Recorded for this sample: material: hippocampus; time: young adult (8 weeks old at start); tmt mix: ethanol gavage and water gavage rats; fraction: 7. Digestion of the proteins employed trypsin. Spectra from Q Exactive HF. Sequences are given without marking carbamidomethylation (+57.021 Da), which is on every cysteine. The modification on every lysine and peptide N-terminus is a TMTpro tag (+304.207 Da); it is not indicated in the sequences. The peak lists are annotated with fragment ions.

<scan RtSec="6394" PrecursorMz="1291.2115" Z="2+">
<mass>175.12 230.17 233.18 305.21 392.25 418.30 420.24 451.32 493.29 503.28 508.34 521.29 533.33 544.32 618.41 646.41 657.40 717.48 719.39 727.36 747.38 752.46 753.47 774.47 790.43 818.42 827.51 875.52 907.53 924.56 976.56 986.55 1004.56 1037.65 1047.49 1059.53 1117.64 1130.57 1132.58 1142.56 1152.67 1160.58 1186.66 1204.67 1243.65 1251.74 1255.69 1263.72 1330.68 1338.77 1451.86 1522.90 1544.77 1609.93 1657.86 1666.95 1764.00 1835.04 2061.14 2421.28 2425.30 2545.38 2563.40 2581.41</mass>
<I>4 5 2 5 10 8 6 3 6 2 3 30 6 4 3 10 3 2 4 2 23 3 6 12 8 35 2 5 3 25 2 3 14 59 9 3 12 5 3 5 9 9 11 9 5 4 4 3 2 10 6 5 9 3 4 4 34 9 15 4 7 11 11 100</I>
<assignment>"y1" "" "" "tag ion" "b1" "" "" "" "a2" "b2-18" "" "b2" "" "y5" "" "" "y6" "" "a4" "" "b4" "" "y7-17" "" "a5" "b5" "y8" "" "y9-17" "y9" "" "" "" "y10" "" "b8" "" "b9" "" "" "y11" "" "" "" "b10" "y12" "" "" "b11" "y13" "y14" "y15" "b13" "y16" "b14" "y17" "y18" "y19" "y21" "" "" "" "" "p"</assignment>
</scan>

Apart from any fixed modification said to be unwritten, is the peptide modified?
No modification to report.

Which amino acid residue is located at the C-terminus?
R (arginine).

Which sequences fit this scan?
SEPEAPGSALSVDLPGLLGQLAR (near certain)

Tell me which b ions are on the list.
b1, b2, b4, b5, b8, b9, b10, b11, b13 and b14.